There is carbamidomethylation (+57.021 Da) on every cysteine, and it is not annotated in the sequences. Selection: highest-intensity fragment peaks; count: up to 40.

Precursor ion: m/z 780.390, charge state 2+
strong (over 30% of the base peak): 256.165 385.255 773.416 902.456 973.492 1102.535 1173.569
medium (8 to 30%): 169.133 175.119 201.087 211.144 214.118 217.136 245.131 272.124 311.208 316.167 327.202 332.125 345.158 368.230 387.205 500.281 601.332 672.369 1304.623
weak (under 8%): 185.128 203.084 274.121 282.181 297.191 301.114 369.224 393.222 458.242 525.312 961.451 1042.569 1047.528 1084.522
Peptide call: AALMAEAETATDPIR
Probability correct: 99%
PTMs: none
Chemical formula: C65H110N18O24S
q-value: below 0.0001
Protein: ABC transporter, ATP-binding protein (SPO2446, Q5LQP2)
Protein's organism: Ruegeria pomeroyi
Neutral mass: 1558.765 Da
Order taken from the database: A1-L3, P13-I14
Fragment assignments:
| m/z | ion |
|---|---|
| 175.12 | y1 |
| 385.26 | y3 |
| 500.28 | y4 |
| 601.33 | y5 |
| 672.37 | y6 |
| 773.42 | y7 |
| 902.46 | y8 |
| 973.49 | y9 |
| 1102.54 | y10 |
| 1173.57 | y11 |
| 1304.62 | y12 |
| 256.17 | b3 |
| 387.21 | b4 |
| 458.24 | b5 |
| 368.23 | y3-17 |
| 1084.52 | y10-18 |
| 185.13 | int. AL |
| 201.09 | int. AE |
| 203.08 | int. MA |
| 211.14 | int. PI |
| 217.14 | int. LM-28 |
| 245.13 | int. LM |
| 272.12 | int. AEA |
| 316.17 | int. ALM |
| 332.13 | int. MAE |

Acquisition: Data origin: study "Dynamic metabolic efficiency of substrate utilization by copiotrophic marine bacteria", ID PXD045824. The study covers Alteromonas macleodii and Ruegeria pomeroyi DSS-3. Sample conditions: strain: DSS-3; material: cells; medium: acetate. The enzyme used for digestion was trypsin. Tandem mass spectra were obtained on Orbitrap Fusion.